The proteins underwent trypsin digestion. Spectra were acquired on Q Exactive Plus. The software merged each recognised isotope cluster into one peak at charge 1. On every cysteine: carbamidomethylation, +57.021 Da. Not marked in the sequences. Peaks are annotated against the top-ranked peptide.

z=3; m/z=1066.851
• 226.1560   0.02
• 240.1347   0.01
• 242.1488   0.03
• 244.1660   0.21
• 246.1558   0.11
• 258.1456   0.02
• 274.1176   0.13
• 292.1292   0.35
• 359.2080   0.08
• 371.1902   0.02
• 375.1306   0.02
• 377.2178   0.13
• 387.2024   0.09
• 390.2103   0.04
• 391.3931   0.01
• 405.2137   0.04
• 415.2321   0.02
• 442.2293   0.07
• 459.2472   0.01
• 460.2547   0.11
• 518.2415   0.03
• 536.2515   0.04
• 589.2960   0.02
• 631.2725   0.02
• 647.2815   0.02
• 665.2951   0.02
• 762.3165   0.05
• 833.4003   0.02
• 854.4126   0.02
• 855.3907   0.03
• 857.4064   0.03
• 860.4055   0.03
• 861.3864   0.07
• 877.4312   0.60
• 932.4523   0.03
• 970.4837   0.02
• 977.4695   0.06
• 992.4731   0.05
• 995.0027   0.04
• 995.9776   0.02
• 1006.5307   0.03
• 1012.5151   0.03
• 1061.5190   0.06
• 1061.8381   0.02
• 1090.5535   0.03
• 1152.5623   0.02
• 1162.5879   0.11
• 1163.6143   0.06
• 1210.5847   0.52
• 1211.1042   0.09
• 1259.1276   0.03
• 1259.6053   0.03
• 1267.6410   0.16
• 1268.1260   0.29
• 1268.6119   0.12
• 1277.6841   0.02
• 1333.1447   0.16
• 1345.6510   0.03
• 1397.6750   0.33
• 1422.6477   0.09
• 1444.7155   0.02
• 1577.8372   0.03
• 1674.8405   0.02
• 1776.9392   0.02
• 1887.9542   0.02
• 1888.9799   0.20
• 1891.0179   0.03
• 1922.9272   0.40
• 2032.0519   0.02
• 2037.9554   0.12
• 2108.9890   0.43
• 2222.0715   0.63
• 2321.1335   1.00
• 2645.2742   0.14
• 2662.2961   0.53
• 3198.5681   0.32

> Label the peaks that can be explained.
ion	m/z
y21	2321.1335
y20	2222.0715
y8	877.4312
b25-H2O	2662.2961
y11	1210.5847
y19	2108.9890
y17	1922.9272
b3	292.1292
y25++	1397.6750
y23++	1267.6410
y24-H2O	2645.2742
b3-H2O	274.1176
a4	377.2178
y18	2037.9554
y13	1422.6477
b4-H2O	387.2024
b8-NH3	861.3864
int(ENVV)	442.2293
b9	977.4695
b7-NH3	762.3165
y9	992.4731
y3	390.2103
b5	536.2515
b4	405.2137
b18++	995.0027
b5-H2O	518.2415
b10	1090.5535
b8-H2O	860.4055
b13-H2O	1345.6510
y23-NH3++	1259.1276
b12-NH3	1259.6053
b6-H2O	647.2815
b21-H2O++	1152.5623
y15++	854.4126
int(GSL)	258.1456
b6	665.2951
int(GSL-H2O)	240.1347

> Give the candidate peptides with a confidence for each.
- FGSLMENVVLADSKREPDFADGSLTENTR, probability 0.99

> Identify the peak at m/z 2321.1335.
m/z: 2321.1335 | Ion: y21 | Description: the last 21 residues (VLADSKREPDFADGSLTENTR), charge 1+